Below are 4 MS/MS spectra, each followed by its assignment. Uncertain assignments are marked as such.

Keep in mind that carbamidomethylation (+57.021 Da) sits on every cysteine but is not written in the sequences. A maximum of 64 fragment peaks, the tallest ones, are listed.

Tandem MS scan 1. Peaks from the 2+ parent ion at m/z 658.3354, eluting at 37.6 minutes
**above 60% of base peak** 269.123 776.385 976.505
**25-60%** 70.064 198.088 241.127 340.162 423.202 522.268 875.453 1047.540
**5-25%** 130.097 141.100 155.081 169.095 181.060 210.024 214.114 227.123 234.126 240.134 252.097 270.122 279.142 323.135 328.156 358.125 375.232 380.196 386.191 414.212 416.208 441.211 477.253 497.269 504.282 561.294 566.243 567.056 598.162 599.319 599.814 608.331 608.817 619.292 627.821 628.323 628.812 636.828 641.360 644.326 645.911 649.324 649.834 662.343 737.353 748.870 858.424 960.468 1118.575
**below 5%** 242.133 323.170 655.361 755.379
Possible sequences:
1. [Carbamyl]-GPAATVNTGETVR (probable, 85%)
2. none of these (unlikely, 15%)
Fragment ions:
70.064: immonium P
141.100: internal-PA-CO
169.095: internal-PA
198.088: b2
240.134: internal-PAA
241.127: a3
242.133: a3 M+1
269.123: b3
340.162: b4
375.232: y3
423.202: b5-H2O
441.211: b5
504.282: y4
522.268: b6-H2O
561.294: y5
599.319: y12-H2O^2
599.814: y12-NH3^2
608.331: y12^2
644.326: y6-H2O
649.324: prec-H2O^2
662.343: y6
737.353: b8-H2O
755.379: b8
776.385: y7
858.424: y8-NH3
875.453: y8
976.505: y9
1047.540: y10
1118.575: y11

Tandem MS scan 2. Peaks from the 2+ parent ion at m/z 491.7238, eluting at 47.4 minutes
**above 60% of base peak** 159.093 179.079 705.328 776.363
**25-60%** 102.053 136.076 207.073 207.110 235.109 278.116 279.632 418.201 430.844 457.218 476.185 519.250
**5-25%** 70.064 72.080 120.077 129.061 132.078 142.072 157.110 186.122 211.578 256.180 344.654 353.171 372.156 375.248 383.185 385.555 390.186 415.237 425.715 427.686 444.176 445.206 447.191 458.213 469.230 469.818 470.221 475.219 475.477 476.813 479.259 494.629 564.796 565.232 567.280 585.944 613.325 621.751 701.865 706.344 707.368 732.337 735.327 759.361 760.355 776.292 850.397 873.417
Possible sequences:
1. [Carbamyl]-YAWTDAGR (probable, 85%)
2. none of these (unlikely, 15%)
Fragment ions:
136.076: immonium Y
159.093: immonium W
179.079: a1
207.073: b1
278.116: b2
344.654: y6-NH3^2
353.171: y6^2
418.201: y4
519.250: y5
565.232: b4
705.328: y6
776.363: y7

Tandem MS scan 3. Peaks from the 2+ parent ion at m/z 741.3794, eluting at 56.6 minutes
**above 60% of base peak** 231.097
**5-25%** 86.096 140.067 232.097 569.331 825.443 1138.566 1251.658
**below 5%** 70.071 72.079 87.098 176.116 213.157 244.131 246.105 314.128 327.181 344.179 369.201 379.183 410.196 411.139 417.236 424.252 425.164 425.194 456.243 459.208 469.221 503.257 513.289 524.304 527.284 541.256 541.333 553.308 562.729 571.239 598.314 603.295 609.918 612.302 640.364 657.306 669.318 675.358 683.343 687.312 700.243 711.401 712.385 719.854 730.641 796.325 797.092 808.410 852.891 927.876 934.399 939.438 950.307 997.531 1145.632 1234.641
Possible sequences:
1. IVEQVAANPTDIPD (confident, 99%)
Fragment ions:
72.079: immonium V
86.096: immonium L/I
213.157: b2
231.097: y2
344.179: y3
456.243: internal-VEQV
459.208: y4
541.333: a5
569.331: b5
640.364: b6
657.306: y6
711.401: b7
808.410: b8-NH3
825.443: b8
1138.566: b11
1234.641: b12-NH3
1251.658: b12

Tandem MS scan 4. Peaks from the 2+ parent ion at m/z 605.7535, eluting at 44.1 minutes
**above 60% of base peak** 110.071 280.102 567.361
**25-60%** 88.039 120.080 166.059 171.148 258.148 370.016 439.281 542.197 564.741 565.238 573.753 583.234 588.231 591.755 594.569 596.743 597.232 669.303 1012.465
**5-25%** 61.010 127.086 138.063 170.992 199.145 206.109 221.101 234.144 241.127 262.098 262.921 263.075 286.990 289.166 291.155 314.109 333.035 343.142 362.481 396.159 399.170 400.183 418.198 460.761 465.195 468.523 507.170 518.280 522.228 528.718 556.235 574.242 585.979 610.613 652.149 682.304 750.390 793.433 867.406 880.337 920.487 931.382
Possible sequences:
1. [Formyl]-HNFDFEAM[Oxidation]R (likely, 80%)
2. none of these (unlikely, 20%)
Fragment ions:
88.039: immonium D
110.071: immonium H
120.080: immonium F
138.063: a1
166.059: b1
262.098: b2-H2O
263.075: b2-NH3
280.102: b2
399.170: a3
522.228: y4
542.197: b4
596.743: prec-H2O^2
597.232: prec-NH3^2
669.303: y5
931.382: y7

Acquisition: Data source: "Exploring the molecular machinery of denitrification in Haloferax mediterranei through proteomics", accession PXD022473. The sample originates from Haloferax mediterranei ATCC 33500. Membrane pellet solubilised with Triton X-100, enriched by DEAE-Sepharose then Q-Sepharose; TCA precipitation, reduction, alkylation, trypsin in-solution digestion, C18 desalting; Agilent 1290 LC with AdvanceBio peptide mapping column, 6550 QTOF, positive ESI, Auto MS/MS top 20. Protease for the digest: trypsin. Precursor fragmentation: CID.